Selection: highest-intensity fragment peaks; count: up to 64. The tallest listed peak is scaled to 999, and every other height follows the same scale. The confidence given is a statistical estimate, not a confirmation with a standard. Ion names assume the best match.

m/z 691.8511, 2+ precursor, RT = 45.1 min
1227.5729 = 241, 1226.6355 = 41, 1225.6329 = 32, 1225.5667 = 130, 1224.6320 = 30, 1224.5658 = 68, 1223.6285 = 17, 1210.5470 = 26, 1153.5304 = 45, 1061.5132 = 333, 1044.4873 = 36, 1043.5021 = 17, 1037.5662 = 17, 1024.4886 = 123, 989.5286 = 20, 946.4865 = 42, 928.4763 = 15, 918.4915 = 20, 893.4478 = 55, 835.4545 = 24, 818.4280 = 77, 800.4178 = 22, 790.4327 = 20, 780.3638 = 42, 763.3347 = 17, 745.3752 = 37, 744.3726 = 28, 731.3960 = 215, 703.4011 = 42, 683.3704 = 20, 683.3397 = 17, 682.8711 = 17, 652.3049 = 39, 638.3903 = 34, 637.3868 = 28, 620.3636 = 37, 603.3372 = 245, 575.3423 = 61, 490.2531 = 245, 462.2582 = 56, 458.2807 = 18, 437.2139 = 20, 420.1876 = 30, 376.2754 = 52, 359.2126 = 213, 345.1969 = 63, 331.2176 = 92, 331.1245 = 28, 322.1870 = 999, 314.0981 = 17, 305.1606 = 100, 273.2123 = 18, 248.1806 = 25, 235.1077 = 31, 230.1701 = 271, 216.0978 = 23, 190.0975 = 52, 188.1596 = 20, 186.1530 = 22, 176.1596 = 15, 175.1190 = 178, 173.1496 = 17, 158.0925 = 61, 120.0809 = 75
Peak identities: 120.08: imm F, 158.09: y1-NH3, 175.12: y1, 216.10: internal NT, 230.17: cleaved tag, 305.16: y2-NH3, 322.19: y2, 331.12: internal NTD, 420.19: y3-NH3, 437.21: y3, 575.34: a3, 603.34: b3, 652.30: y5, 683.34: p-NH3^2+, 703.40: a4, 731.40: b4, 763.33: y6-NH3, 780.36: y6, 918.49: a6, 928.48: b6-H2O, 946.49: b6, 1043.50: b7-H2O, 1044.49: b7-NH3, 1061.51: b7
Ranking:
- [TMT6plex]-MIEQNTDFR	55%
- [TMT6plex]-MEIQNTDFR	40%
Two adjacent residues could be the other way round.
Precursor neutral mass: 1381.688 Da

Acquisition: The sample analysed here came from Drosophila melanogaster. The sample: run type: fraction series; strain: w1118; material: thorax (skeletal muscle), male; mixed conditions: age 1 week and 8 weeks; fraction: 12. The protease used was trypsin. Tandem mass spectra were obtained on Orbitrap Fusion by means of HCD fragmentation.